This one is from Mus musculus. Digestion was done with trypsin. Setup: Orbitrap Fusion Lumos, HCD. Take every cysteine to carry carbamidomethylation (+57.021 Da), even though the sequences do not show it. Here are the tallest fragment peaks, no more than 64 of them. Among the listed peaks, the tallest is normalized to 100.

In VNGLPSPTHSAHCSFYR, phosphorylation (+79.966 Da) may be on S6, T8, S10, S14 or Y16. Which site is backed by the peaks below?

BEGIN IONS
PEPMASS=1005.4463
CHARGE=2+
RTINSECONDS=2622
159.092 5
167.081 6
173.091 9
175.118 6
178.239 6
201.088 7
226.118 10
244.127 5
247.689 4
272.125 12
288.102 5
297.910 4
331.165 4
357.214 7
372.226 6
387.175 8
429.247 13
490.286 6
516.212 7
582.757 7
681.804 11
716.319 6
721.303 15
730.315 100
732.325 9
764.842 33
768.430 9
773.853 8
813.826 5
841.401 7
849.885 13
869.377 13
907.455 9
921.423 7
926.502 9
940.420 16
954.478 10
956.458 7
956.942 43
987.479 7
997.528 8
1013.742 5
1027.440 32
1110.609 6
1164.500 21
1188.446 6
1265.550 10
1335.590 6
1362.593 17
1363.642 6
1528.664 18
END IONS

On the basis of y11^2 at 681.804, y10 at 1265.550 and y11 at 1362.593, the site that fits is S6, not T8. Looking at y8 at 1027.440, y9 at 1164.500 and y11 at 1362.593, the match is with S6, not with S10. A fit to y8 at 1027.440, y9 at 1164.500 and y11 at 1362.593 is obtained with S6 and not with S14. The answer is S6, corresponding to VNGLPS[+79.9663]PTHSAHCSFYR.

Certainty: 90%
What each peak is: 175.118 is y1, 582.757 is y9^2, 681.804 is y11^2, 716.319 is y12-98^2, 732.325 is y5, 764.842 is y13-98^2, 813.826 is y13^2, 849.885 is y15-98^2, 869.377 is y6, 940.420 is y7, 956.458 is precursor-98^2, 1027.440 is y8, 1164.500 is y9, 1265.550 is y10, 1362.593 is y11, 1528.664 is y13-98